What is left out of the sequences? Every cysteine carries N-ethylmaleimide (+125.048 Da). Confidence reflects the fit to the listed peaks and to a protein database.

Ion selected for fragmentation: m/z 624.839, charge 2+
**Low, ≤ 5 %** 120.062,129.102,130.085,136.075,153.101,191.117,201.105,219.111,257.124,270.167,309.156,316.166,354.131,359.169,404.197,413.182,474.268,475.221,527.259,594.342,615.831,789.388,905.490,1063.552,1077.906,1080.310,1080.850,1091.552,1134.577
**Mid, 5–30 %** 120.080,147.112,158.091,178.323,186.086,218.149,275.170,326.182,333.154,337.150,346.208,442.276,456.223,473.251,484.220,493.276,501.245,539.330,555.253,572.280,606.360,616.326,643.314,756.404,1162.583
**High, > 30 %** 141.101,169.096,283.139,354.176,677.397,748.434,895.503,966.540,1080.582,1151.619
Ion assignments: y1 +K (147.11) | y2 +A (218.15) | y3 +G (275.17) | y4 +A (346.21) | y5 +F (493.28) | y6 +L (606.36) | y7 +A (677.40) | y8 +A (748.43) | y9 +F (895.50) | y10 +A (966.54) | y11 +N (1080.58) | y12 +A (1151.62) | b2 +PA (169.10) | b3 +N (283.14) | b4 +A (354.18) | b5 +F (501.25) | b6 +A (572.28) | b7 +A (643.31) | b8 +L (756.40) | y1-H2O (129.10) | y1-NH3 (130.09) | y11-NH3 (1063.55) | b4-NH3 (337.15) | b5-NH3 (484.22) | b6-NH3 (555.25) | a2 (141.10) | a4 (326.18) | a5 (473.25) | precursor-H2O^2+ (615.83) | precursor-NH3^2+ (616.33) | internal-AN-CO (158.09) | internal-AN (186.09) | internal-AF-CO (191.12) | internal-AF (219.11) | internal-ANA (257.12) | internal-NAF (333.15) | imm(F) (120.08)
Peptide candidates: {"PANAFAALFAGAK": 0.99}
Chemical formula: C59H89N15O15
Explained intensity: 88%
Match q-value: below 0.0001
Measured neutral mass: 1247.663 Da

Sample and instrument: Species in the dataset: Yarrowia lipolytica and Rhodotorula toruloides. Sample conditions: strain: IFO0880; material: cells; method: label-free data-dependent acquisition, Orbitrap Fusion Lumos. Proteins were subjected to digestion with trypsin. Precursors were fragmented using HCD.